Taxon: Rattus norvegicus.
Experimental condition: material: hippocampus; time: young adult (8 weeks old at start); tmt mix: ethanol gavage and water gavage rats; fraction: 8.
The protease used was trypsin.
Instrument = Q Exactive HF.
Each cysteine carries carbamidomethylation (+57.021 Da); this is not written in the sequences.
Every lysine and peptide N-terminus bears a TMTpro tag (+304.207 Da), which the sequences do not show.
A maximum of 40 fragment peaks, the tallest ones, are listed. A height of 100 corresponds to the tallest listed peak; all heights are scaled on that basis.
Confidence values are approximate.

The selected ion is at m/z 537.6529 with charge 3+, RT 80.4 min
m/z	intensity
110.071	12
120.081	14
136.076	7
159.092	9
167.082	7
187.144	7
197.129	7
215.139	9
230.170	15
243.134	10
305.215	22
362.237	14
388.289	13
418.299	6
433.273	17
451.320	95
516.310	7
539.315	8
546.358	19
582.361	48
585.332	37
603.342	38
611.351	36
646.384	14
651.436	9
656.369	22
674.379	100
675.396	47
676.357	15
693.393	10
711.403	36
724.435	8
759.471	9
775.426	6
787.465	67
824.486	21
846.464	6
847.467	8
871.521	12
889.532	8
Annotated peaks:
451.320	y1
582.361	y2
711.403	y3
824.486	y4
362.237	b1
516.310	b3
603.342	b4
674.379	b5
787.465	b6
693.393	y3-H2O
539.315	y7-H2O(2+)
585.332	b4-H2O
656.369	b5-H2O
646.384	a5
759.471	a6
215.139	internal-LE-CO
243.134	internal-LE
305.215	tag ion
Leading candidate: GPGSAILEMK - 99%
PTMs: only the fixed ones
Molecular formula: C59[13C]14H125N13[15N]4O20S
Monoisotopic mass: 1609.9359 Da
From protein: Vacuolar protein sorting-associated protein 41 homolog (Vps41, A0A8I5ZWM9)
Protein positions: 860-869
Species: Rattus norvegicus
Precursor neutral mass: 1609.937 Da
Stretches of unproven order: P2-G3